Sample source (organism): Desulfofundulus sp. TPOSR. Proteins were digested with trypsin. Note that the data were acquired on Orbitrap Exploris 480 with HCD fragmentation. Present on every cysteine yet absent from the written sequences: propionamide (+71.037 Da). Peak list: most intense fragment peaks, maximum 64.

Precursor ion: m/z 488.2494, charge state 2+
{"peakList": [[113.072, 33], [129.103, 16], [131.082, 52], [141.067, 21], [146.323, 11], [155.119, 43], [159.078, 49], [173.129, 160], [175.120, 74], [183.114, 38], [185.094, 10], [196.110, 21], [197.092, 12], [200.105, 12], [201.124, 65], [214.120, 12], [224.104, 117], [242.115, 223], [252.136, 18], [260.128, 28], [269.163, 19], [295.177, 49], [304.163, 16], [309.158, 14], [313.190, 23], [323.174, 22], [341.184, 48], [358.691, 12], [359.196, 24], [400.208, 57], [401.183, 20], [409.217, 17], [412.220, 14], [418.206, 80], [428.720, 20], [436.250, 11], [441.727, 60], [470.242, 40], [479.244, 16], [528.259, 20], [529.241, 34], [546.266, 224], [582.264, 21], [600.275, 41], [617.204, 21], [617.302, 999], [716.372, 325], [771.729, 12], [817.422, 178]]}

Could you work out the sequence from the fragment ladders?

The precursor is at m/z 488.2494, its charge is 2+, and its neutral mass is 974.484 Da.

In the y series, reading runs from the C-terminus and begins at water plus a proton (19.018):
y1 175.120: +156.102 = R
y2 304.163: +129.043 = E
y3 418.206: +114.043 = N
y4 546.266: +128.060 = Q
y5 617.302: +71.036 = A
y6 716.372: +99.070 = V
y7 817.422: +101.050 = T
Delta mass, final y ion to intact peptide (MH+): 158.07 = maybe A + S, or G + T; order not shown

b ladder, read from the N-terminal end, beginning with a proton (1.007):
b2 159.078: +158.071 = maybe A + S, or G + T; order not shown
b3 260.128: +101.050 = T
b4 359.196: +99.068 = V

Sequence with mass gaps: [gap 158.071]TVAQNER.

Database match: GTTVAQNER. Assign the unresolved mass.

158.071: GT, 158.069 by calculation
Calculated mass 974.478 Da; observed 974.484 Da.

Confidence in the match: confident
Annotated peaks:
- y5, 617.30
- y6, 716.37
- y4, 546.27
- b3-H2O, 242.12
- y7, 817.42
- int. TV-CO, 173.13
- y3, 418.21
- y1, 175.12
- int. TV, 201.12
- y7-H2O++, 400.21
- a2, 131.08
- b2, 159.08
- b4-H2O, 341.18
- y5-NH3, 600.28
- int. TV-H2O, 183.11
- y4-NH3, 529.24
- b3, 260.13
- b4, 359.20
- b2-H2O, 141.07
- y4-H2O, 528.26
- y3-NH3, 401.18
- y7++, 409.22
- precursor-H2O++, 479.24
- y2, 304.16
- b5-H2O, 412.22
- y5++, 309.16
- y6++, 358.69
- int. AQ, 200.11